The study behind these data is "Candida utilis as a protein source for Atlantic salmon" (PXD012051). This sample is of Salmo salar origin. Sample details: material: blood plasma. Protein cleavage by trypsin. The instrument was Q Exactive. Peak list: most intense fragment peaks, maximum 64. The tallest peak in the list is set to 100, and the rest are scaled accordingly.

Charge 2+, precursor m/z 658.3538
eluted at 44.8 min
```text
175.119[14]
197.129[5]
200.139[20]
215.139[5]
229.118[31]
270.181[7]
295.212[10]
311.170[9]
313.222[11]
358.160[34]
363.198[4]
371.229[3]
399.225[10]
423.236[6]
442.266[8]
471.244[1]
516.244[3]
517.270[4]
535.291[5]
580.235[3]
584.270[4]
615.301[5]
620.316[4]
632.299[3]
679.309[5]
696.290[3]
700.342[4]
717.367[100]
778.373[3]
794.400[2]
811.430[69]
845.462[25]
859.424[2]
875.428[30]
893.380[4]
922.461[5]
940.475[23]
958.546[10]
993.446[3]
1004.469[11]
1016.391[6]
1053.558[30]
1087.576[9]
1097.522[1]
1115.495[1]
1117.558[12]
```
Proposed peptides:
1. VEEIKPSWTAR - very strong
Mods: none
Chemical formula: C59H94N16O18
Calculated monoisotopic mass: 1314.6932 Da
Bonds covered: 6 of 10
From protein: C3/C5 convertase (si:ch1073-280e3.1, A0A1S3NRD5)
Position in protein: 622-632
Taxon: Salmo salar
Order not shown by the fragments: V1-E2, S7-A10
Fragment matches: [(175.119, "y(1)"), (229.118, "b(2)"), (358.160, "b(3)"), (371.229, "EIK internal"), (423.236, "y(7)++"), (471.244, "b(4)"), (535.291, "y(9)-H2O++"), (620.316, "y(5)"), (700.342, "y(6)-NH3"), (717.367, "y(6)"), (845.462, "y(7)"), (958.546, "y(8)")]